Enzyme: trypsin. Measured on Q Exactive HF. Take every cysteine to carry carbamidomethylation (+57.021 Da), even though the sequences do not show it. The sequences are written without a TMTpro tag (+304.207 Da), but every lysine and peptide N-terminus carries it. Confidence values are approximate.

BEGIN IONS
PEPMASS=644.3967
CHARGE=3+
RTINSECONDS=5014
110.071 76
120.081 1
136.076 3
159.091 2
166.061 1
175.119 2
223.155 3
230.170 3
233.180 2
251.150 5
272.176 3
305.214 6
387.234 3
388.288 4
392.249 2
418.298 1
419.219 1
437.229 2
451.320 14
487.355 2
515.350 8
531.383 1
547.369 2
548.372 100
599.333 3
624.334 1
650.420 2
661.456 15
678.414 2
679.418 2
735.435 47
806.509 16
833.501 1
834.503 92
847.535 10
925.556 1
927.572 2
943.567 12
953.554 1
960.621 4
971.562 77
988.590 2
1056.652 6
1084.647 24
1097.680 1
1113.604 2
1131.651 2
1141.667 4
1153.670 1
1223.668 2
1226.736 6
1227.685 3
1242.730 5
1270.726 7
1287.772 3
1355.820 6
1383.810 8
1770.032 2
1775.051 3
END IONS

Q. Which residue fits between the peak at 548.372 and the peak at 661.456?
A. Measured gap 113.084 versus residue mass 113.084: a match to leucine or isoleucine (L/I).

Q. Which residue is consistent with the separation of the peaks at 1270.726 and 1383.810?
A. Here the gap is 113.084, a match for leucine or isoleucine (L/I) with its residue mass of 113.084.

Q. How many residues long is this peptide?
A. Peptide length = 11 residues.

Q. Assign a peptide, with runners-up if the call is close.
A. PLYGVHLWLPK (prob. 99%)

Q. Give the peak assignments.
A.
H immonium 110.071
Y immonium 136.076
W immonium 159.091
HL-CO internal 223.155
HL internal 251.150
whole tag 305.214
HLW internal 437.229
y(1) 451.320
a(2) 487.355
b(2) 515.350
y(2) 548.372
a(3) 650.420
y(3) 661.456
b(3) 678.414
b(4) 735.435
a(5) 806.509
b(5) 834.503
y(4) 847.535
a(6) 943.567
b(6)-H2O 953.554
y(5) 960.621
b(6) 971.562
a(7) 1056.652
b(7) 1084.647
y(6) 1097.680
a(8) 1242.730
b(8) 1270.726
a(9) 1355.820
b(9) 1383.810

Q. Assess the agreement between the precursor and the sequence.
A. With a calculated m/z of 644.3969, the error comes to -0.4 ppm.